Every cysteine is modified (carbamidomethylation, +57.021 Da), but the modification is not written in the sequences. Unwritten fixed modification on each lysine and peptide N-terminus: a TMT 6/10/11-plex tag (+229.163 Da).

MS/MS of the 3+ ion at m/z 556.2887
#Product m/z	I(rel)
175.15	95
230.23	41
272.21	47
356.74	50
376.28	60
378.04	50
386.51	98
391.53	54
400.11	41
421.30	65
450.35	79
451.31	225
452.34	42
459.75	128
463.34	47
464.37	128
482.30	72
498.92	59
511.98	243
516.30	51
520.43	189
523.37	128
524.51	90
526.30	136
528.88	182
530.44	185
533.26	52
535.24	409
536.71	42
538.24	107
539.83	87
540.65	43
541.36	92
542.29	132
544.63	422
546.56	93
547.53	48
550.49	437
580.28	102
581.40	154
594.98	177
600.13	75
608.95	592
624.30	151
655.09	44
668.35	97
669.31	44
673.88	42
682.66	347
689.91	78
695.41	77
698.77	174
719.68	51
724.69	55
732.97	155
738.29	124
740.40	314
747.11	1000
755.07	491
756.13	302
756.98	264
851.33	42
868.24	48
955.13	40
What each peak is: 175.15 y1, 451.31 y3, 580.28 y4, 740.40 y5, 868.24 y6, 535.24 y8^2, 356.74 b4^2, 464.37 b6^2, 544.63 b7^2, 608.95 b8^2, 682.66 b9^2, 747.11 b10^2, 526.30 y8-H2O^2, 482.30 b2-NH3, 581.40 b3-NH3, 695.41 b4-NH3, 550.49 precursor-H2O^3, 452.34 y3 13C
Hits:
1) RLVNSQCEFER - 0.99
Mods: only the fixed ones
Formula: C67[13C]4H116N21[15N]O22S
Intensity explained: 48%
Backbone bonds with an ion: 8 of 10
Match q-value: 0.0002
Source protein: Bromodomain-containing protein 7 (BRD7, Q9NPI1)
Residues: 332-342
Taxon: Homo sapiens
Precursor neutral mass: 1665.844 Da

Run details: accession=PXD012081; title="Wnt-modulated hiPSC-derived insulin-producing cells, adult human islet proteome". Organism(s): Homo sapiens. Conditions of this sample: run type: fraction series; material: hiPSC-derived pancreatic endocrine cells and adult pancreatic islets (mixed in TMT pool); extract: basic pH reversed-phase peptide fraction. Proteolysis was carried out with trypsin. The instrument in this experiment was Orbitrap Fusion; ions were fragmented by CID. Fragment m/z values are accurate only to about 0.5.